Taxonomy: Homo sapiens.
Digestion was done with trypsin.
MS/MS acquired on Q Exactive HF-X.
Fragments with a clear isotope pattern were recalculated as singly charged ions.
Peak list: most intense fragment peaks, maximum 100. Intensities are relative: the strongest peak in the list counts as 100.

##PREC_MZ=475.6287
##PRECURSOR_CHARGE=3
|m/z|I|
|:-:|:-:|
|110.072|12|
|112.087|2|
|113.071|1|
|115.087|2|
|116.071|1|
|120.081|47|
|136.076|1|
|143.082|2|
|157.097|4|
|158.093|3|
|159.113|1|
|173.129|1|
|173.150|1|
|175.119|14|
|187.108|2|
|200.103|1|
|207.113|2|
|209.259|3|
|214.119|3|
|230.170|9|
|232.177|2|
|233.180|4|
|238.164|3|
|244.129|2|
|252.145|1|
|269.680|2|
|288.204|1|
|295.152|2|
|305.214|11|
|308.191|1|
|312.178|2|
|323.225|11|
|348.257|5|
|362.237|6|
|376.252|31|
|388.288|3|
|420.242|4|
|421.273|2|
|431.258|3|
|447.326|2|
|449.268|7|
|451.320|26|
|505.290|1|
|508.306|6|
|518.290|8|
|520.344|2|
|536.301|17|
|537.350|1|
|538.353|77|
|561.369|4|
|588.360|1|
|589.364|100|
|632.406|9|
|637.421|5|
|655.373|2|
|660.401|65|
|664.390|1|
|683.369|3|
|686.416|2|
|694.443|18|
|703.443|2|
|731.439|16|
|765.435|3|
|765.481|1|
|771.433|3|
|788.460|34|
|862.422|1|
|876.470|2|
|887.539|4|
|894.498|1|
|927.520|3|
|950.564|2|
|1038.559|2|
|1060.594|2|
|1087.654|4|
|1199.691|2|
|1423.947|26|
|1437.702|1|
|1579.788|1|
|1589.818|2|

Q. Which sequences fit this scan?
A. [+304.2071]-AVNAAGVSK[+304.2071] - 0.99

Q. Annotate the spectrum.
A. 451.320: y1 +K[+304.2071], 538.353: y2 +S, 269.680: y2++, 637.421: y3 +V, 694.443: y4 +G, 765.481: y5 +A, 950.564: y7 +NA, 376.252: b1 +[+304.2071]-A, 589.364: b3 +VN, 660.401: b4 +A, 731.439: b5 +A, 788.460: b6 +G, 520.344: y2-H2O, 771.433: b6-NH3, 348.257: a1, 447.326: a2, 561.369: a3, 632.406: a4, 703.443: a5, 115.087: internal AA-CO, 143.082: internal AA, 157.097: internal GV, 159.113: internal VS-CO, 187.108: internal VS, 200.103: internal AAG, 214.119: internal VN, 244.129: internal GVS, 305.214: intact tag

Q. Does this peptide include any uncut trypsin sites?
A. None were missed.

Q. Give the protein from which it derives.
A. Titin (TTN, Q8WZ42), residues 17020 to 17028.

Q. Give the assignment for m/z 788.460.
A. What appears at m/z 788.460 is b6, namely the first 6 residues (AVNAAG), charge 1+.